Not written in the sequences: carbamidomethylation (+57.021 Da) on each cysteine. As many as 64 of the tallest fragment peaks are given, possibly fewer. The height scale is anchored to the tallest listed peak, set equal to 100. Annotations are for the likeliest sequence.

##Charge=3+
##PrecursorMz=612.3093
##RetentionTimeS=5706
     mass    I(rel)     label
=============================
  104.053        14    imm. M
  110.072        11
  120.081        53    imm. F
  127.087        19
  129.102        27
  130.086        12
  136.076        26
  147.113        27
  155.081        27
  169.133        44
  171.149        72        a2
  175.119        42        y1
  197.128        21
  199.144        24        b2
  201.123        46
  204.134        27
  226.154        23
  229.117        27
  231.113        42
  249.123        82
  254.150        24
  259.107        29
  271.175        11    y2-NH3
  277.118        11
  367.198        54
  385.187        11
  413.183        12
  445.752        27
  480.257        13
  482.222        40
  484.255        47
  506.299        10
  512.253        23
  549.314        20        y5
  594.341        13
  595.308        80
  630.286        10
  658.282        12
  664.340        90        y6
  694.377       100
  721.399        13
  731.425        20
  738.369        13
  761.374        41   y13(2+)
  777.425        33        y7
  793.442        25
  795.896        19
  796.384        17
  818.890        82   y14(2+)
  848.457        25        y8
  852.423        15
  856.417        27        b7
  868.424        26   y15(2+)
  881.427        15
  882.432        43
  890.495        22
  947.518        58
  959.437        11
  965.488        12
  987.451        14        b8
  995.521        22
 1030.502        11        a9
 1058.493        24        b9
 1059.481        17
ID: VVDEREQMAIS[+27.9949]GGFIR
ID confidence: good, 90%
PTMs: formylation on S11 | Molecular formula: C78H127N23O26S | Calculated mass: 1833.9043 Da | Matched intensity: 32% | Cleavages seen: 9 of 15 | Species: Mus musculus | Measured neutral mass: 1833.906 Da | Residues the ladder does not order: E4-Q7, G12-I15

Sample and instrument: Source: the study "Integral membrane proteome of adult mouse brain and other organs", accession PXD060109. The sample material stems from Mus musculus. Experimental condition: genotype: wild type; material: forebrain; extract: integral membrane fraction (carbonate-extracted); time: adult. Digestion enzyme: trypsin.